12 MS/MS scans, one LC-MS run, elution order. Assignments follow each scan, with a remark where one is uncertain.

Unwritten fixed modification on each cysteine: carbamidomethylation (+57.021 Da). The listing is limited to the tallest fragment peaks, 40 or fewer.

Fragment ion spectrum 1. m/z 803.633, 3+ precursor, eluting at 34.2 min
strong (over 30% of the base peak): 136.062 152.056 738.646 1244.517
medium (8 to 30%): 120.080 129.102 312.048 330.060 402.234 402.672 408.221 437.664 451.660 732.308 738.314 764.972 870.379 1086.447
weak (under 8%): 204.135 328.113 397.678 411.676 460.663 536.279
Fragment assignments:
- imm. F, 120.080
- y1-H2O, 129.102
- y4, 408.221
- b8-H3PO4++, 460.663
- y5, 536.279
- y8, 870.379
- y10, 1086.447
- y12, 1244.517
Candidate: RS[Phospho]STSS[Phospho]DHFSASECSSQGGFK, probability 10%; RSS[Phospho]TSS[Phospho]DHFSASECSSQGGFK, probability 10%; RSSTS[Phospho]S[Phospho]DHFSASECSSQGGFK, probability 10%; RS[Phospho]STS[Phospho]SDHFSASECSSQGGFK, probability 10%
Positional isomers that this scan does not fully resolve.

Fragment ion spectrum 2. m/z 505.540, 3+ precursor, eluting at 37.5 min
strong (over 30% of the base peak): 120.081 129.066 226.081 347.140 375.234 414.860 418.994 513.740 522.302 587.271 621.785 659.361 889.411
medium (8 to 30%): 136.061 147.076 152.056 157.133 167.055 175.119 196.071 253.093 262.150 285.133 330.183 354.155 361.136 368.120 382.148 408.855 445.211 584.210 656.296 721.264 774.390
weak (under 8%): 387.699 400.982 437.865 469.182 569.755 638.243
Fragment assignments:
- imm. F, 120.081
- a2, 147.076
- y1, 175.119
- int(HD), 253.093
- y2, 262.150
- int(FH), 285.133
- y5++, 330.183
- int(HDD), 368.120
- y3, 375.234
- y6++, 387.699
- y7++, 445.211
- y8++, 513.740
- y4, 522.302
- y9++, 587.271
- y10-H3PO4++, 621.785
- y5, 659.361
- y6, 774.390
- y7, 889.411
Candidate: SSS[Phospho]FHDDHFLSR, probability 90%; S[Phospho]SSFHDDHFLSR, probability 5%
Positional isomers that this scan does not fully resolve.
Chemical formula: C62H88N19O24P | Cleavages seen: 9 of 11 | Source protein: Centrosomal protein of 112 kDa (CEP112, Q8N8E3) | Residues: 240-251

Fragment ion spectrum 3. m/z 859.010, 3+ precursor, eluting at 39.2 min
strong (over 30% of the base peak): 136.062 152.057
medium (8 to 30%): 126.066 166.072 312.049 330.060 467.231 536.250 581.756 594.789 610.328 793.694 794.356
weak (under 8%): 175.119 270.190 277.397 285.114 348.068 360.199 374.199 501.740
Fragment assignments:
- y1, 175.119
- b2, 270.190
- b6++, 374.199
- b8++, 467.231
- b9-H3PO4++, 501.740
- b10-H3PO4++, 581.756
- b5, 610.328
Candidate: RLPQDHADS[Phospho]CVVS[Phospho]SDDEELSR, probability 35%; RLPQDHADS[Phospho]CVVSS[Phospho]DDEELSR, probability 25%; RLPQDHADS[Phospho]CVVSSDDEELS[Phospho]R, probability 25%
Positional isomers that this scan does not fully resolve.
Source protein: E3 ubiquitin-protein ligase RNF4 (RNF4, P78317) | Residues: 82-102

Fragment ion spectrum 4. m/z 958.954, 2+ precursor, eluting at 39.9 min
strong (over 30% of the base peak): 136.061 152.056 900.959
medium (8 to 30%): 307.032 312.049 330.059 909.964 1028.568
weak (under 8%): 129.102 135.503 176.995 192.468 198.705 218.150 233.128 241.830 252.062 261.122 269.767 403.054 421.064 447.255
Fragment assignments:
- y1-H2O, 129.102
- y2, 218.150
- a2, 233.128
- b2, 261.122
- y4, 447.255
- precursor-H3PO4++, 909.964
- y9, 1028.568
Candidate: YPSSISSS[Phospho]PQKDLTQAK, probability 40%; YPSSIS[Phospho]SSPQKDLTQAK, probability 15%; YPSSISS[Phospho]SPQKDLTQAK, probability 10%; YPS[Phospho]SISSSPQKDLTQAK, probability 10%
Positional isomers that this scan does not fully resolve.

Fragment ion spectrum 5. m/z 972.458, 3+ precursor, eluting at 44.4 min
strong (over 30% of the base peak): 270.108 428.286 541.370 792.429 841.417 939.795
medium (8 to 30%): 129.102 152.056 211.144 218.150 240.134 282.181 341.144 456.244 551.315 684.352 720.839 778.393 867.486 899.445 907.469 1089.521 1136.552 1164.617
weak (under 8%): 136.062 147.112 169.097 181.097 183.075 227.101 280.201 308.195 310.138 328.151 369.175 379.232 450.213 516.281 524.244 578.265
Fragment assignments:
- y1-H2O, 129.102
- y1, 147.112
- int(PA), 169.097
- b2-H2O, 181.097
- int(IP), 211.144
- y2, 218.150
- int(PE), 227.101
- int(PIA), 282.181
- b3-H2O, 310.138
- b3, 328.151
- int(EPN), 341.144
- y4, 428.286
- b4, 456.244
- y5, 541.370
- b5-H2O, 551.315
- b6, 684.352
- y15-H3PO4++, 792.429
- y15++, 841.417
- y8, 867.486
- b8, 899.445
- precursor-H3PO4+++, 939.795
- b11-H3PO4, 1136.552
- y11, 1164.617
Candidate: TPEKLDNTPAS[Phospho]PPRS[Phospho]PAEPNDIPIAK, probability 90%
Chemical formula: C120H197N33O47P2 | Cleavages seen: 11 of 25 | Source protein: Transforming acidic coiled-coil-containing protein 2 (TACC2, O95359) | Residues: 2307-2332

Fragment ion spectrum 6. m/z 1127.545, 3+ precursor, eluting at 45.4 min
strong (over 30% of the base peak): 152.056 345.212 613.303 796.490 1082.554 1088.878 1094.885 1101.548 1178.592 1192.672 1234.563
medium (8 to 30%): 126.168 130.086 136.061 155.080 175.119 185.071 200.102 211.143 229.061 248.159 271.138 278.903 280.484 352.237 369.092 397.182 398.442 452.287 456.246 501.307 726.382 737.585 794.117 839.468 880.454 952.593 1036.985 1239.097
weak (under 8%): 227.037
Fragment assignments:
- y1-NH3, 130.086
- int(PG), 155.080
- int(GAA), 200.102
- int(PL), 211.143
- y2, 248.159
- int(GAAA), 271.138
- y3, 345.212
- int(PGGGQ), 397.182
- int(QPLL), 452.287
- y4-NH3, 456.246
- b7, 613.303
- b8, 726.382
- y7, 796.490
- b9, 839.468
- y18++, 880.454
- b12-H3PO4, 1082.554
- precursor-H3PO4+++, 1094.885
- y12, 1192.672
Candidate: RGAAAADLLSSS[Phospho]PESQHGGTQSPGGGQPLLQPTK, probability 55%; RGAAAADLLS[Phospho]SSPESQHGGTQSPGGGQPLLQPTK, probability 15%; RGAAAADLLSS[Phospho]SPESQHGGTQSPGGGQPLLQPTK, probability 15%
Positional isomers that this scan does not fully resolve.
Source protein: Tyrosine-protein phosphatase non-receptor type 23 (PTPN23, Q9H3S7) | Residues: 1112-1145

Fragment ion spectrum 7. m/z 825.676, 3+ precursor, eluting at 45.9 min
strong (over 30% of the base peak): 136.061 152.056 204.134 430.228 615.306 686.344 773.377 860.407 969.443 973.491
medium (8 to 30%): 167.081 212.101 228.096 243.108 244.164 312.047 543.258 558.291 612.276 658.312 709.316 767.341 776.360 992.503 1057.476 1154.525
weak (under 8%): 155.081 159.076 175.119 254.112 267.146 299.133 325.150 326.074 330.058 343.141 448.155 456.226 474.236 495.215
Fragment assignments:
- int(PG), 155.081
- b2, 159.076
- y2, 204.134
- int(PGG), 212.101
- b3-H3PO4, 228.096
- int(SPGG), 299.133
- b4-H3PO4, 325.150
- b3, 326.074
- int(PGGM), 343.141
- y4, 430.228
- int(PGGML), 456.226
- int(PGGMLS), 543.258
- y6, 558.291
- y7, 615.306
- y15++, 658.312
- y8, 686.344
- y9, 773.377
- y10, 860.407
- y11, 973.491
Candidate: TGS[Phospho]PSSSASACSPGGMLSSAGGAPEGK, probability 75%; TGSPSSSASACS[Phospho]PGGMLSSAGGAPEGK, probability 5%
Positional isomers that this scan does not fully resolve.

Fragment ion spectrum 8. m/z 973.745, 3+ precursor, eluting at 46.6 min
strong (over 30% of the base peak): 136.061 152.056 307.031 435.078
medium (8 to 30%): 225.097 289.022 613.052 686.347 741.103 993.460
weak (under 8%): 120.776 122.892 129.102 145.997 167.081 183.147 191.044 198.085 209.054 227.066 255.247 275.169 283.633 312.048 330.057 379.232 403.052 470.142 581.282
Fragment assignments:
- y1-H2O, 129.102
- b4-H2O++, 198.085
- b2, 225.097
- y3, 275.169
- y13-H3PO4++, 581.282
- y15-H3PO4++, 686.347
- y11, 993.460
Candidate: SHSTGGLQDTGNQS[Phospho]PLVS[Phospho]PSAMSSSAAGK, probability 30%; SHS[Phospho]TGGLQDTGNQSPLVS[Phospho]PSAMSSSAAGK, probability 10%; SHST[Phospho]GGLQDTGNQSPLVS[Phospho]PSAMSSSAAGK, probability 5%
Positional isomers that this scan does not fully resolve.

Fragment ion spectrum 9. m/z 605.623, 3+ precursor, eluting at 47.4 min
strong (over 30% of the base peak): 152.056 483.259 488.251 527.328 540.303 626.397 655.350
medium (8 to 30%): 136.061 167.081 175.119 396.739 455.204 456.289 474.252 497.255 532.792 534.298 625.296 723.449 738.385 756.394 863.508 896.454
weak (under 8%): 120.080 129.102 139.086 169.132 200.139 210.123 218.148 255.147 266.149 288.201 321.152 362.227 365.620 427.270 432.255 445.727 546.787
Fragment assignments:
- y1, 175.119
- b5-NH3++, 255.147
- y2, 288.201
- y7-H3PO4++, 362.227
- y8-H3PO4++, 445.727
- y3, 455.204
- y4-H3PO4, 456.289
- b10-H3PO4++, 497.255
- y5-H3PO4, 527.328
- b11-H3PO4++, 546.787
- y5, 625.296
- y6-H3PO4, 626.397
- b6, 655.350
- y7-H3PO4, 723.449
- b7-H2O, 738.385
- b7, 756.394
- b9-H3PO4, 896.454
Candidate: RQGLAETAS[Phospho]PVAVS[Phospho]LR, probability 99%
Chemical formula: C70H125N23O29P2 | Cleavages seen: 6 of 15 | Source protein: Pericentriolar material 1 protein (PCM1, Q15154) | Residues: 853-868

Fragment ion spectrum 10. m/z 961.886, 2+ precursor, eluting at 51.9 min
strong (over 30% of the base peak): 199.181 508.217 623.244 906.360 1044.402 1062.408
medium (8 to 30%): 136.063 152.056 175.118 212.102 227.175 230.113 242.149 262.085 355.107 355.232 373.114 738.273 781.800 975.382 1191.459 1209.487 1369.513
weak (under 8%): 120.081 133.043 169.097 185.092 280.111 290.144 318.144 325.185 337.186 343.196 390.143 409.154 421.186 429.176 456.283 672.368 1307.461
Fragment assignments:
- imm. F, 120.081
- imm. C(cam), 133.043
- int(PA), 169.097
- y1, 175.118
- a2, 199.181
- int(QT-H2O), 212.102
- b2, 227.175
- int(QT), 230.113
- int(LQ), 242.149
- int(TC), 262.085
- y2, 290.144
- int(LQT-H2O), 325.185
- int(LQT), 343.196
- b3, 355.232
- int(QTC), 390.143
- int(TCF), 409.154
- y3, 421.186
- b4, 456.283
- y4, 508.217
- y5, 623.244
- y6, 738.273
- y8, 906.360
- y9-H3PO4, 975.382
- y10-H3PO4, 1062.408
- y11-H3PO4, 1209.487
- y11, 1307.461
- y12-H3PO4, 1369.513
Candidate: LLQTCFSS[Phospho]PADDSMDR, probability 98%
Chemical formula: C75H120N21O32PS2 | Cleavages seen: 11 of 15 | Source protein: Hsp70-binding protein 1 (HSPBP1, Q9NZL4) | Residues: 344-359

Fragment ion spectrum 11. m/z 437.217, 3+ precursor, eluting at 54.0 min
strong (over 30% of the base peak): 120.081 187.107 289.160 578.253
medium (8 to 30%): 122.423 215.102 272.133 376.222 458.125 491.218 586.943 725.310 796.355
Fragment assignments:
- imm. F, 120.081
- a2, 187.107
- b2, 215.102
- y2-NH3, 272.133
- y2, 289.160
- y4, 491.218
- y5, 578.253
- y6, 725.310
- y7, 796.355
Candidate: DVLSVAFSSDNR, probability 99%
Chemical formula: C55H88N16O21 | Cleavages seen: 6 of 11 | Source protein: Small ribosomal subunit protein RACK1 (RACK1, P63244) | Residues: 107-118

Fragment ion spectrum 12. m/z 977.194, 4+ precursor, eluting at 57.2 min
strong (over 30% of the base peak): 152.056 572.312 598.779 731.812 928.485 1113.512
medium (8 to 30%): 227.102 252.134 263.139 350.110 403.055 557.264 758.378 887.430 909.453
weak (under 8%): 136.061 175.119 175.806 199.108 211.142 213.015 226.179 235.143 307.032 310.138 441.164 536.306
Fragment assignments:
- y1, 175.119
- int(PE-CO), 199.108
- int(PE), 227.102
- a2, 235.143
- b2, 263.139
- int(PAT[Phospho]), 350.110
- int(PPEVI), 536.306
- y10++, 557.264
- y5, 572.312
- y11-H3PO4++, 598.779
- y13++, 731.812
- y7, 758.378
- y8, 887.430
- y10, 1113.512
Candidate: YVQPPEVIGPM[Oxidation]RPEQFSDEVEPAT[Phospho]PEEGEPATQR, probability 60%

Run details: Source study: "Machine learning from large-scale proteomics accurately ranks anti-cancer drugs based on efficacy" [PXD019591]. The sample under study is from Homo sapiens. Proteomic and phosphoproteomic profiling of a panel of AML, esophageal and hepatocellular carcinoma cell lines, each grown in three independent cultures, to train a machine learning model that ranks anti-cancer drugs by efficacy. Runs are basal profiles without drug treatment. Conditions of this sample: material: cancer cell line. Enzyme used for proteolysis: trypsin. The spectra were recorded on Q Exactive Plus.